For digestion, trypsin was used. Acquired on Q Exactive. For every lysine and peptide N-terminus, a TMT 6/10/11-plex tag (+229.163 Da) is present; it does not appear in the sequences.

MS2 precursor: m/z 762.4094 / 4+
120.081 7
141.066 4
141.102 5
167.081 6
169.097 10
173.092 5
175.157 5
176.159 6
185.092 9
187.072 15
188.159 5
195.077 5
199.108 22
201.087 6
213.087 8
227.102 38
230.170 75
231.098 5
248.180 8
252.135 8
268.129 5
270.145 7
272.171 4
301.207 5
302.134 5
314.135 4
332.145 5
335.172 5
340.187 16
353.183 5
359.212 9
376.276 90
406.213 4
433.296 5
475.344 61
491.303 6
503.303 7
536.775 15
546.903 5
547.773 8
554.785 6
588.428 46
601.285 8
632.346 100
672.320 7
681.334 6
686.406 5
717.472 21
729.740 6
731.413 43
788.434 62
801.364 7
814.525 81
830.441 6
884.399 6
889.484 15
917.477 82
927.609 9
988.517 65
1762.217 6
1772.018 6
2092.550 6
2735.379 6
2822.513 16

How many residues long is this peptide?
25 residues in total.

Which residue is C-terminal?
Lysine [K].

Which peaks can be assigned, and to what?
376.276	y1 +K
475.344	y2 +V
588.428	y3 +I
717.472	y4 +E
814.525	y5 +P
927.609	y6 +L
301.207	b1 +A
503.303	b3 +TT
632.346	b4 +E
731.413	b5 +V
788.434	b6 +G
917.477	b7 +E
988.517	b8 +A
889.484	a7
141.102	int. AP-CO
169.097	int. AP
173.092	int. AT
187.072	int. GE
199.108	int. PE-CO
201.087	int. EA
213.087	int. TE-H2O
227.102	int. PE
231.098	int. TE
252.135	int. PAT-H2O
270.145	int. PAT
302.134	int. TEA
314.135	int. TTE-H2O
332.145	int. TTE
340.187	int. ELP
601.285	int. PATTTE
230.170	cleaved tag

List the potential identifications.
ATTEVGEAPATTTEAETTELPEIVK, 0.99

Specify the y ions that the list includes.
y1, y2, y3, y4, y5 and y6.